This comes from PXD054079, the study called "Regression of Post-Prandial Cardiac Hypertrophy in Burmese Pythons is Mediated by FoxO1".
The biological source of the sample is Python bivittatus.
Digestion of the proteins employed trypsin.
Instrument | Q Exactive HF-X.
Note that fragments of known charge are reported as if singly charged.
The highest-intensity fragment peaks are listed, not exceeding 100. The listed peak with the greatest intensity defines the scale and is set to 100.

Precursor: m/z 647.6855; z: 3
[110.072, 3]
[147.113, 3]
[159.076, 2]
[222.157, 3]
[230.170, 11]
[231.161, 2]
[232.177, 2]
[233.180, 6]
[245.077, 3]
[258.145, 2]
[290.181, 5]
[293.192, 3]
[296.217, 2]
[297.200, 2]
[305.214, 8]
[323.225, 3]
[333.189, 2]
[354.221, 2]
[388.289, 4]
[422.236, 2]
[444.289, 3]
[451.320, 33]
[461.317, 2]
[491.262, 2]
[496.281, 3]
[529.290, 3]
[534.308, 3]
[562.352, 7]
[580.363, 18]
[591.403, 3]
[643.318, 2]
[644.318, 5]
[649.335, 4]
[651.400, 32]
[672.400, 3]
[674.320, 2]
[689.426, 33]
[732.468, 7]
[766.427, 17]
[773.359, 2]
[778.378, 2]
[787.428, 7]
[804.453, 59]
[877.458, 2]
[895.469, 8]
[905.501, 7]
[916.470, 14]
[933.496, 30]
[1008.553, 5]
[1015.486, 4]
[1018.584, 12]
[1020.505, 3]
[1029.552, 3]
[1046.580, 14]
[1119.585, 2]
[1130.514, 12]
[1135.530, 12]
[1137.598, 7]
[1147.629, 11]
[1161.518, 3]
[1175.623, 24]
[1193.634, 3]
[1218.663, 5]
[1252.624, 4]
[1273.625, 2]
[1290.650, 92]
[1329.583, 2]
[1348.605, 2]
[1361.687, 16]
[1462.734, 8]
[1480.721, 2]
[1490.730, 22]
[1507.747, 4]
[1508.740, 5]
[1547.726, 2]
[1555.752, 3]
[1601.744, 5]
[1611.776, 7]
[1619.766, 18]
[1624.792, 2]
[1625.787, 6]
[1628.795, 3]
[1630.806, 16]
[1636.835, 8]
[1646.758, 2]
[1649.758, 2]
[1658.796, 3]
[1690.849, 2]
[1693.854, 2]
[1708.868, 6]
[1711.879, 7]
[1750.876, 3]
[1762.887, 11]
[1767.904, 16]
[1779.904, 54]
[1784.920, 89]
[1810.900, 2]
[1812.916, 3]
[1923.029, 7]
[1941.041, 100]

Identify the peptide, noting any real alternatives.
{"(tmtpro)-RLDDELEDAEK(tmtpro)": "99%"}

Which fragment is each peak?
prec = 1941.041 | b8 = 1290.650 | b4 = 804.453 | y1 = 451.320 | b3 = 689.426 | y3 = 651.400 | b5 = 933.496 | b7 = 1175.623 | b10 = 1490.730 | y2 = 580.363 | y4 = 766.427 | b9 = 1361.687 | b6 = 1046.580 | b5-NH3 = 916.470 | a6 = 1018.584 | a7 = 1147.629 | tag ion = 305.214 | y5 = 895.469 | y10-H2O = 1462.734 | y7 = 1137.598 | a5 = 905.501 | y2-H2O = 562.352 | b4-NH3 = 787.428 | y6 = 1008.553 | y8 = 1252.624 | b3-NH3 = 672.400 | b6-NH3 = 1029.552 | internal DE = 245.077 | b8-NH3 = 1273.625 | y5-H2O = 877.458 | b1 = 461.317 | b1²⁺ = 231.161 | y10 = 1480.721 | y7-H2O = 1119.585

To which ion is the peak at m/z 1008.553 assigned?
Peak at m/z 1008.553, assigned y6: the last 6 residues (LEDAEK), charge 1+.

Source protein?
26S proteasome non-ATPase regulatory subunit 6 (PSMD6, A0A9F2R4Z5), residues 83 to 93.